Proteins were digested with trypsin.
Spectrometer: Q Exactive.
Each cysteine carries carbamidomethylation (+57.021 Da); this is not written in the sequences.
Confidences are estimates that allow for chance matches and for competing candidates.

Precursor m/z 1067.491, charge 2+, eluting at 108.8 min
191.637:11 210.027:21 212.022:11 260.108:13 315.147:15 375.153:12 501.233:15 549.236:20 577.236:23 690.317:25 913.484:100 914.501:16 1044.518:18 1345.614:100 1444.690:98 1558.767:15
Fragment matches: 913.484 (y8) | 1044.518 (y9) | 1345.614 (y12) | 1444.690 (y13) | 260.108 (b3) | 577.236 (b5) | 690.317 (b6) | 549.236 (a5) | 375.153 (int GMW)
Peptide call: MAGMWIVGEDMPQEQNAVK 0.90
Elemental formula: C91H144N24O29S3 | Monoisotopic mass: 2132.9693 Da | Matched intensity: 80% | Cleavages seen: 6 of 18 | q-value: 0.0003 | Precursor neutral mass: 2132.967 Da